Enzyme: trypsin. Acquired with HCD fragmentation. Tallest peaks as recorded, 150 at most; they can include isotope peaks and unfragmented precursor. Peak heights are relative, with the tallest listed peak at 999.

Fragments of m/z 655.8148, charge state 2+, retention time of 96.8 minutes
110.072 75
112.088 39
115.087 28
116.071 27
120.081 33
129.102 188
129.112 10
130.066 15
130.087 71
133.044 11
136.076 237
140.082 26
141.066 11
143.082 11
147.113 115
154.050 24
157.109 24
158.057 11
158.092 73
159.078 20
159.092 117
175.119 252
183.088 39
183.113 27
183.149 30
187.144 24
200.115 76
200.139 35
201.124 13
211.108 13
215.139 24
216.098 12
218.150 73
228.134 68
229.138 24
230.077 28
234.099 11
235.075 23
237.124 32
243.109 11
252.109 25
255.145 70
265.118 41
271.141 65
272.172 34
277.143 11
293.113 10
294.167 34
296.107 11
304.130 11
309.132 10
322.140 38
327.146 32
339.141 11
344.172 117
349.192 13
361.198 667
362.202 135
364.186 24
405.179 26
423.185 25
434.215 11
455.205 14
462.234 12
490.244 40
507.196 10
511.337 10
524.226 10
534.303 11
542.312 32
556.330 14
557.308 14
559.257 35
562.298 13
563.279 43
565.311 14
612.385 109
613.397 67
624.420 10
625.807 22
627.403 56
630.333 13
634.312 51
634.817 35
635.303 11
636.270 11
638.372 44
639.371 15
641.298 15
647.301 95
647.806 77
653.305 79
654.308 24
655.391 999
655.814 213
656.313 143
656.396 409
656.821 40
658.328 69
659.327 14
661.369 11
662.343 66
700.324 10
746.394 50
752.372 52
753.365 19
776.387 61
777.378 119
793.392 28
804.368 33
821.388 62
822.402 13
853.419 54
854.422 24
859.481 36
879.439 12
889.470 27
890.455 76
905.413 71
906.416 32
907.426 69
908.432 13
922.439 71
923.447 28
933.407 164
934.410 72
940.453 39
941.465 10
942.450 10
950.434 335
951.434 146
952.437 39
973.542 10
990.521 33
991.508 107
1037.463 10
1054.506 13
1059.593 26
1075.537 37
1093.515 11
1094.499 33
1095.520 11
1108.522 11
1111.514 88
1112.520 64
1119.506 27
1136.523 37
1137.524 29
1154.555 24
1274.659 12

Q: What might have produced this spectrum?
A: (+43.01)-RGNSTVYEWR
Est. probability: 99%

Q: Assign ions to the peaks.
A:
y2 361.198
b8 950.434
y1 175.119
imm(Y) 136.076
precursor++ 655.814
b8-NH3 933.407
b8 isotope 951.434
precursor++ isotope 656.313
y2 isotope 362.202
y2-NH3 344.172
imm(W) 159.092
precursor-NH3++ 647.301
y9 1111.514
y4 653.305
precursor-NH3++ isotope 647.806
b1 200.115
y1-NH3 158.092
b8-NH3 isotope 934.410
y7-H2O 922.439
b6 658.328
y9 isotope 1112.520
b7 821.388
y6 853.419
y5 752.372
YE-CO internal 265.118
y3 490.244
y7 940.453
b8 2nd isotope 952.437
imm(R-NH3) 112.088
b9 1136.523
b5 559.257
b7-NH3 804.368
y9-NH3 1094.499
b9 isotope 1137.524
a7 793.392
y7-H2O isotope 923.447
TV-H2O internal 183.113
y4 isotope 654.308
y1-H2O 157.109
TVY internal 364.186
y6 isotope 854.422
b6-NH3 641.298
b6 isotope 659.327
y8 1054.506
TV internal 201.124
a6 630.333
a9 1108.522
y9-H2O 1093.515
y4-NH3 636.270
y4-H2O 635.303
imm(R) 129.112
y7 isotope 941.465
YE internal 293.113
y8-NH3 1037.463

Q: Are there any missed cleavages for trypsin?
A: Missed cleavage count: 1; located after R1.

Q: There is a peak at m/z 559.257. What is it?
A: At m/z 559.257: b5, corresponding to the first 5 residues (RGNST), charge 1+.